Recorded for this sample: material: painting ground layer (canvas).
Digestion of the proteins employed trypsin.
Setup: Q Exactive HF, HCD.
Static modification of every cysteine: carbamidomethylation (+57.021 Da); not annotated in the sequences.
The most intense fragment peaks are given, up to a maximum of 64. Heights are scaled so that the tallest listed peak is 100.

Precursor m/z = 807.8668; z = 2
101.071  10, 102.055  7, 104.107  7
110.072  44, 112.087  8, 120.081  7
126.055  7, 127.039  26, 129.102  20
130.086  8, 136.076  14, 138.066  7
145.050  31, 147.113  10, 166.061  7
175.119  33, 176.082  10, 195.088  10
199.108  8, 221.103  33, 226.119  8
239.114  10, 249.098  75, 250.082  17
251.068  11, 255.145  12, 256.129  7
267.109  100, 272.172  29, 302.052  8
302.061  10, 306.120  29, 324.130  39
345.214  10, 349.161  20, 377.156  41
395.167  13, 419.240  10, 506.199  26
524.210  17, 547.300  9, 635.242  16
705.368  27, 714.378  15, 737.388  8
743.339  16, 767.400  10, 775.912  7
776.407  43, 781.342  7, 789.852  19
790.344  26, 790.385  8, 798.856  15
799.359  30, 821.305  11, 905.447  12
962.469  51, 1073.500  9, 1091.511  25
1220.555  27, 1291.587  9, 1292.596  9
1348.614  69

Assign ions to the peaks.
175.119 -> y1, 272.172 -> y2, 419.240 -> y3, 547.300 -> y5, 705.368 -> y7, 776.407 -> y8, 905.447 -> y9, 962.469 -> y10, 1091.511 -> y11, 1220.555 -> y12, 1291.587 -> y13, 1348.614 -> y14, 743.339 -> y15++, 267.109 -> b2, 324.130 -> b3, 395.167 -> b4, 524.210 -> b5, 255.145 -> y2-NH3, 1073.500 -> y11-H2O, 249.098 -> b2-H2O, 306.120 -> b3-H2O, 377.156 -> b4-H2O, 506.199 -> b5-H2O, 635.242 -> b6-H2O, 821.305 -> b8-H2O, 102.055 -> a1, 239.114 -> a2, 798.856 -> precursor-H2O++, 195.088 -> internal HG, 110.072 -> imm. H, 112.087 -> imm. R-NH3, 120.081 -> imm. F, 1292.596 -> y13 isotope

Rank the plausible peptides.
EHGAQ[+0.9840]EGQ[+0.9840]AGTGAFPR [firm, 99%]

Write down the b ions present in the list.
b2, b3, b4 and b5.

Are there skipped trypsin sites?
The peptide contains none.